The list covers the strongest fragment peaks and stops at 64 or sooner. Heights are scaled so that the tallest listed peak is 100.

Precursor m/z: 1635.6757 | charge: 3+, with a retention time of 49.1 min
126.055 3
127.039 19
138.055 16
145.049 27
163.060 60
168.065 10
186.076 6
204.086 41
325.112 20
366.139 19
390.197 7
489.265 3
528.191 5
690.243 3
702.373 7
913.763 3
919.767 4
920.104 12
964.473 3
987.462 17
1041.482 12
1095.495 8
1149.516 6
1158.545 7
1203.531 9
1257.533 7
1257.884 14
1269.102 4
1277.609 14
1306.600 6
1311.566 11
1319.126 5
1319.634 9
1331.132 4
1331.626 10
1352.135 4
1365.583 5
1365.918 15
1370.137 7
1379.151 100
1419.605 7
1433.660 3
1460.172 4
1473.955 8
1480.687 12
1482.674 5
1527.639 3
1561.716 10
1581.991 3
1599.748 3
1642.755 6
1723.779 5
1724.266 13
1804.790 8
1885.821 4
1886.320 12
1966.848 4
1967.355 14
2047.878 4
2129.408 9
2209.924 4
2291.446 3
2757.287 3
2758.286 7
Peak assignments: 138.06: HexNAc fragment, 168.07: HexNAc-2H2O, 186.08: HexNAc-H2O, 204.09: HexNAc, 366.14: HexHexNAc, 390.20: y4, 489.27: y5, 528.19: Hex2HexNAc, 702.37: y7, 919.77: Y1^3, 920.10: Y1^3 isotope, 964.47: y9, 987.46: Y2^3, 1041.48: Y3^3, 1095.50: Y4^3, 1149.52: Y5^3, 1158.55: y11, 1277.61: Y0^2, 1379.15: Y1^2, 1480.69: Y2^2, 1561.72: Y3^2, 1642.76: Y4^2, 1723.78: Y5^2, 1724.27: Y5^2 isotope, 2757.29: Y1, 2758.29: Y1 isotope
First choice: KYFGN[Glycan:HexNAc2Hex12]ETASAEVVGHFDNVVGADK
Chance of being right: 90%
Modifications: an N-glycan of composition HexNAc2Hex12 on N5
Molecular formula: C201H314N32O108
Calculated mass: 4904.0062 Da
Precursor error: -0.2 ppm
Protein: pH-regulated antigen PRA1 (PRA1, P87020)
Protein positions: 85-108
Precursor neutral mass: 4904.005 Da

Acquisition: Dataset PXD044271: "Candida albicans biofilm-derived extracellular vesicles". The analysed material came from Candida albicans. Sample details: strain: SC5314; material: biofilm-derived extracellular vesicles; medium: RPMI 1640 with HEPES; time: 48 h biofilm growth. Proteins were cut into peptides with trypsin. Instrument for these spectra: Q Exactive HF.